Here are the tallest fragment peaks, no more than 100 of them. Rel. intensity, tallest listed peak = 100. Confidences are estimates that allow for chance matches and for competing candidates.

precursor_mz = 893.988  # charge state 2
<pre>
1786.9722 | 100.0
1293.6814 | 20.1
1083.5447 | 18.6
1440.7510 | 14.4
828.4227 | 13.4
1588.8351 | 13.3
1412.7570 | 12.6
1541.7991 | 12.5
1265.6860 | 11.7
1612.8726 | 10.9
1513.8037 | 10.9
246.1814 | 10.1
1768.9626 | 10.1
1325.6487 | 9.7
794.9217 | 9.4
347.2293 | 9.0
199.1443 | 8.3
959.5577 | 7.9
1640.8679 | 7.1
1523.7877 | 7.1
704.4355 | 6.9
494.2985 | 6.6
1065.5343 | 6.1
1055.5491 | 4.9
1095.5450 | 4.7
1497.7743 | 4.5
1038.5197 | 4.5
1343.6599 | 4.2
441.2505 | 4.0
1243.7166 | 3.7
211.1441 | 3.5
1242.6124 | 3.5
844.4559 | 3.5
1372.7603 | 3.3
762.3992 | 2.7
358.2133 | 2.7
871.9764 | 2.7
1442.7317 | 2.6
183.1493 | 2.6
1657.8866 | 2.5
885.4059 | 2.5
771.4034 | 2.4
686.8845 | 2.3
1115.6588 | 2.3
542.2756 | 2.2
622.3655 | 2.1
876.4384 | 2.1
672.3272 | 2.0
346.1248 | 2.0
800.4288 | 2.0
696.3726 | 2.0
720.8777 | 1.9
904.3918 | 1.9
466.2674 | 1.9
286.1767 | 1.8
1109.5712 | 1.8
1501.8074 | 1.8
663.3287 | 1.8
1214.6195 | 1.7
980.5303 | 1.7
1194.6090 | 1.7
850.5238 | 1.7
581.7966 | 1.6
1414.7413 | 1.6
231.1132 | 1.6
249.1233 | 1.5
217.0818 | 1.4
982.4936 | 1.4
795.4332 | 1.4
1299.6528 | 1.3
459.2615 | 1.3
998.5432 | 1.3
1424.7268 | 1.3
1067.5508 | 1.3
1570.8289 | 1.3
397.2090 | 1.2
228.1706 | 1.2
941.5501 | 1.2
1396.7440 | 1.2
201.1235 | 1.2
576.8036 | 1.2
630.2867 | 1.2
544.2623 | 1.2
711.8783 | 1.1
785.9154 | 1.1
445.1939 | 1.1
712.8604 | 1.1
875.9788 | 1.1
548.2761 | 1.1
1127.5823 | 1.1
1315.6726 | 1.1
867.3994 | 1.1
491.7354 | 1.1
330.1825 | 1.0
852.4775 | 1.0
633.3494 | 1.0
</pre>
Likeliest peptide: VVSEEQRPGTPLFTVK
Posterior probability: 0.99
Alternative assignments: none close
Chemical formula: C80H131N21O25; Monoisotopic mass: 1785.9625 Da; Bond coverage: 13 of 15; Source protein: Elongation factor 2 (EFT1, P32324); Position in protein: 754-769; Species: Saccharomyces cerevisiae; Precursor neutral mass: 1785.961 Da; Cleavage: one end was not made by the enzyme
Peaks accounted for: 183.1493 = internal PL-CO, 199.1443 = b2+, 201.1235 = internal TV, 211.1441 = internal PL, 217.0818 = internal SE, 228.1706 = y2-H2O+, 231.1132 = internal FT-H2O, 246.1814 = y2+, 249.1233 = internal FT, 286.1767 = b3+, 346.1248 = internal SEE, 347.2293 = y3+, 358.2133 = internal PLF, 397.2090 = b4-H2O+, 445.1939 = internal VSEE, 459.2615 = internal TPLF, 466.2674 = internal PGTPL, 494.2985 = y4+, 542.2756 = b10++, 544.2623 = b5+, 581.7966 = b11-H2O++, 622.3655 = y11++, 672.3272 = b6+, 686.8845 = y12++, 704.4355 = y6+, 711.8783 = b13-H2O++, 720.8777 = b13++, 762.3992 = b14-H2O++, 771.4034 = b14++, 785.9154 = y14-H2O++, 794.9217 = y14++, 800.4288 = a7+, 828.4227 = b7+, 844.4559 = y15++, 941.5501 = y9-H2O+, 959.5577 = y9+, 982.4936 = b9+, 1055.5491 = a10+, 1065.5343 = b10-H2O+, 1083.5447 = b10+, 1115.6588 = y10+, 1243.7166 = y11+, 1265.6860 = a12+, 1293.6814 = b12+, 1372.7603 = y12+, 1412.7570 = a13+, 1440.7510 = b13+, 1501.8074 = y13+, 1513.8037 = a14+, 1523.7877 = b14-H2O+, 1541.7991 = b14+, 1570.8289 = y14-H2O+, 1588.8351 = y14+, 1612.8726 = a15+, 1640.8679 = b15+, 1786.9722 = p+

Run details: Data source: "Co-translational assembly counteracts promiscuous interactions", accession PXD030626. Species sampled: Saccharomyces cerevisiae. Conditions of this sample: material: affinity pull-down eluate. Proteolysis: trypsin. Tandem mass spectra were obtained on Orbitrap Fusion Lumos. Multiply charged fragments may be listed at their singly charged m/z, since the data were charge-deconvoluted.